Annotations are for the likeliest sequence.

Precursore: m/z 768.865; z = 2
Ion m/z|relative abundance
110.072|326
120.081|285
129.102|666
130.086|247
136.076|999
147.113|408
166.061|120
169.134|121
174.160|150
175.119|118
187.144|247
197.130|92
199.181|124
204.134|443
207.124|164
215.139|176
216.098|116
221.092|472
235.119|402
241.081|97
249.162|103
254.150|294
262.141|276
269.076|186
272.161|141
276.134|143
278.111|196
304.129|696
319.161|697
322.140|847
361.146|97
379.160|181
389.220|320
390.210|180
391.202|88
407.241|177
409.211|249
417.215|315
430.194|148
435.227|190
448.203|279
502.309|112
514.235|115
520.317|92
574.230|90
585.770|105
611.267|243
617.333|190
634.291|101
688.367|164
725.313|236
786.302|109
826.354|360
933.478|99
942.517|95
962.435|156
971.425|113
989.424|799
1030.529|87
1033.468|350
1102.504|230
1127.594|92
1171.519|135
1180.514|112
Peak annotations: 129.102 y1-H2O | 130.086 y1-NH3 | 136.076 imm(Y) | 147.113 y1 | 187.144 int TL-CO | 197.130 int TL-H2O | 204.134 y2 | 215.139 int TL | 216.098 int TN | 221.092 b2 | 254.150 int GTL-H2O | 272.161 int GTL | 278.111 int NY | 304.129 b3-H2O | 319.161 y3 | 322.140 b3 | 379.160 int YTN | 417.215 b4-H2O | 430.194 y4-H2O | 435.227 b4 | 448.203 y4 | 611.267 y5 | 725.313 y6 | 826.354 y7 | 989.424 y8 | 1102.504 y9
ID: YGTLIYTNYEN[Deamidated]GK
Estimated confidence: firm
Other contenders: -
PTMs: deamidation on N11
Elemental formula: C70H101N15O24
Calculated mass: 1535.7144 Da
Matched intensity: 62%
Cleavages seen: 11 of 12
Protein's organism: Rattus norvegicus

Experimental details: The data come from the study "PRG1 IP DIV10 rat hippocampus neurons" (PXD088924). The biological material was derived from Rattus norvegicus. Recorded for this sample: material: primary hippocampal neurons, immunoprecipitate; time: 10 days in vitro. Digestion enzyme: trypsin. The measurements were made on Q Exactive HF-X. Peaks come from MaxQuant's processed lists, in which most multiply charged fragments are given as 1+.